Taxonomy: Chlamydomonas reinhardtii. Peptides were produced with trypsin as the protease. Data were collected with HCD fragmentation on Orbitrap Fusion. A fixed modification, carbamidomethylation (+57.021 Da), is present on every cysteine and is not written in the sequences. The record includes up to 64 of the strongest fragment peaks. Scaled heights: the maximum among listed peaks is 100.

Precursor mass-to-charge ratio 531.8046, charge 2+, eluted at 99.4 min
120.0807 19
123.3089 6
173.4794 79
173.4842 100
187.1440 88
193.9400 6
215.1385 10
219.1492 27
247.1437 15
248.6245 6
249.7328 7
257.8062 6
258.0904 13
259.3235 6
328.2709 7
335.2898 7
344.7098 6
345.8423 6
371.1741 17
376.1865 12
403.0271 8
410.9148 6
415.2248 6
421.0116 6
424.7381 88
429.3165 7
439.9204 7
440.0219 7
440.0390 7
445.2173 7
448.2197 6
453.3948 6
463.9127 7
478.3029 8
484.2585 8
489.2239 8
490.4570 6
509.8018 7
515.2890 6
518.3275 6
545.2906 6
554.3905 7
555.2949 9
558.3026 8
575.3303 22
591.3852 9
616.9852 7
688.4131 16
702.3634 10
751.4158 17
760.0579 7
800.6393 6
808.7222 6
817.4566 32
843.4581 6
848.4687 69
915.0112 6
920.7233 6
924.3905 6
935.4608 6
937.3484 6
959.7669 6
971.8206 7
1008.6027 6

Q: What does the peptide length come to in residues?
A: A total of 9 residues.

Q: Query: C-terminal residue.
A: Residue: lysine (K).

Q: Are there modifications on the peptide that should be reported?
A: No modifications to list.

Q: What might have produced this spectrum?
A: TLPCLIAFK, 95%

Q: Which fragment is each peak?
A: 478.3029 y4+, 591.3852 y5+, 751.4158 y6+, 848.4687 y7+, 424.7381 y7++, 215.1385 b2+, 187.1440 a2+, 371.1741 int(LPC), 484.2585 int(LPCL), 555.2949 int(PCLIA), 702.3634 int(PCLIAF), 120.0807 immonium F

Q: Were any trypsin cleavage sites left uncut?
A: Zero.

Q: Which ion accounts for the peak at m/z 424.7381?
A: That's y7++ at m/z 424.7381, in other words the last 7 residues (PCLIAFK), charge 2+.

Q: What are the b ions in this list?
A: b2.

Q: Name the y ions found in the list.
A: y4, y5, y6 and y7.